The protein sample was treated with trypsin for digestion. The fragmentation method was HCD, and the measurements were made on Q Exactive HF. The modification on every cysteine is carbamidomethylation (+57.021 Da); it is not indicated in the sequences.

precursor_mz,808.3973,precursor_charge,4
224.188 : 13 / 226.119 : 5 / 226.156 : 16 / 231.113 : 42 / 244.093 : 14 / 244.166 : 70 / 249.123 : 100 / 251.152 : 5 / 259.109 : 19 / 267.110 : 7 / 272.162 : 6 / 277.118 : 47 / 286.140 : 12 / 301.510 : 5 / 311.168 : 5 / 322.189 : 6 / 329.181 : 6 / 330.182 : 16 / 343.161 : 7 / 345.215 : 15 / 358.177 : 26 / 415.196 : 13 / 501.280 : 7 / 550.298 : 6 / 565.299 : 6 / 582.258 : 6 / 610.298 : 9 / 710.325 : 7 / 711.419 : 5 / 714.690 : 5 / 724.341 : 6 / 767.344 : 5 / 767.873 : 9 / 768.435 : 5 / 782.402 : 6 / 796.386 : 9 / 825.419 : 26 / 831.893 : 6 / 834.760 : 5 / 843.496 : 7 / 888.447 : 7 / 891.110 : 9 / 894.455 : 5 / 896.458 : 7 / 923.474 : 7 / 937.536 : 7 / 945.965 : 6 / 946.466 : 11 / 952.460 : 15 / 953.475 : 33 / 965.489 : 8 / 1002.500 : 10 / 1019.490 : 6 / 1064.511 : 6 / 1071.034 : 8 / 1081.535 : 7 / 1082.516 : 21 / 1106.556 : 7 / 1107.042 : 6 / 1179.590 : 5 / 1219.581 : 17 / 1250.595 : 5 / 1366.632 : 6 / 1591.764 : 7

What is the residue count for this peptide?
30 residues.

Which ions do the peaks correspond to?
226.119 AGP internal | 226.156 y2-H2O | 244.093 GEG internal | 244.166 y2 | 249.123 a2 | 251.152 HL internal | 259.109 b2-H2O | 267.110 HE internal | 272.162 GIT internal | 277.118 b2 | 286.140 VGE internal | 322.189 AHL internal | 343.161 VGEG internal | 345.215 y3 | 358.177 b3-H2O | 415.196 b4-H2O | 565.299 y5 | 582.258 PYGYT internal | 610.298 y11++ | 767.873 y14++ | 796.386 y15++ | 825.419 y7 | 831.893 y16++ | 888.447 y17++ | 896.458 y8 | 945.965 y18++ | 946.466 y18++ 13C | 952.460 y27+++ | 953.475 y9 | 1002.500 y19++ | 1019.490 b9 | 1064.511 y10-H2O | 1071.034 y20++ | 1082.516 y10 | 1106.556 y21++ | 1219.581 y11 | 1366.632 y12 | 1591.764 y15

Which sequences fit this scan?
EFVGEGITWAHLDIAGPAFHEGAPYGYTPK (firm, 99%)

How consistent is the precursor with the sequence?
We calculate m/z 808.3950, so the error is +2.8 ppm.

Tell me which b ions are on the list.
b2 and b9.

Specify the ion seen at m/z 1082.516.
That peak, m/z 1082.516, is y10: the last 10 residues (EGAPYGYTPK), charge 1+.